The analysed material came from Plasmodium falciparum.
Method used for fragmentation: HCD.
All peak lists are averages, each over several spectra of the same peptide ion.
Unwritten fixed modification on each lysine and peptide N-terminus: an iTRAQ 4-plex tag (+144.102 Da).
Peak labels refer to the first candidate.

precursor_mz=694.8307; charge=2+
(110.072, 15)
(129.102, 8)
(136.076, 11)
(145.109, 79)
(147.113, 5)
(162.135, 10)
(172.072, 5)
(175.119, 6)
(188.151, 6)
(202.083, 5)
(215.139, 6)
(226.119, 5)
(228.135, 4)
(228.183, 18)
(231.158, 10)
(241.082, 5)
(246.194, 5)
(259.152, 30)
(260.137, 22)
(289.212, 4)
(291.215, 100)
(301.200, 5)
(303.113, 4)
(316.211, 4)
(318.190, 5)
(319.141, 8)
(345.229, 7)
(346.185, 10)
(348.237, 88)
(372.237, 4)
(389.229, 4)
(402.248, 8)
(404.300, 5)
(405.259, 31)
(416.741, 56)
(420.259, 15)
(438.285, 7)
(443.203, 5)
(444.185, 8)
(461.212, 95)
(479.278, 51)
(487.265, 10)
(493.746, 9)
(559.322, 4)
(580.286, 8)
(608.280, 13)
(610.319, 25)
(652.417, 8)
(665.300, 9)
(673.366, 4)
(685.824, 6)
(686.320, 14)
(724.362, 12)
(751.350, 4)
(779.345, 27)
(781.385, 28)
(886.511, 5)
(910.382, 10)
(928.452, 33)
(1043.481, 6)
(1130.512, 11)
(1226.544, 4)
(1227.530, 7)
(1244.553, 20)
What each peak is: 291.215 y1 +K, 348.237 y2 +G, 479.278 y3 +M, 610.319 y4 +M, 724.362 y5 +N, 781.385 y6 +G, 928.452 y7 +F, 1043.481 y8 +D, 1130.512 y9 +S, 259.152 b1 +N, 346.185 b2 +S, 461.212 b3 +D, 608.280 b4 +F, 665.300 b5 +G, 779.345 b6 +N, 910.382 b7 +M, 443.203 b3-H2O, 444.185 b3-NH3, 231.158 a1, 318.190 a2, 580.286 a4, 751.350 a6, 685.824 precursor-H2O++, 686.320 precursor-NH3++, 172.072 internal GN, 303.113 internal GNM, 319.141 internal FGN, 145.109 cleaved tag
Interpretation: NSDFGNMMGK
Conf.: 99%
Modifications: only the fixed ones
Molecular formula: C52[13C]6H93N15[15N]2O18S2
Explained intensity: 67%
Order not fixed by the main ion series: none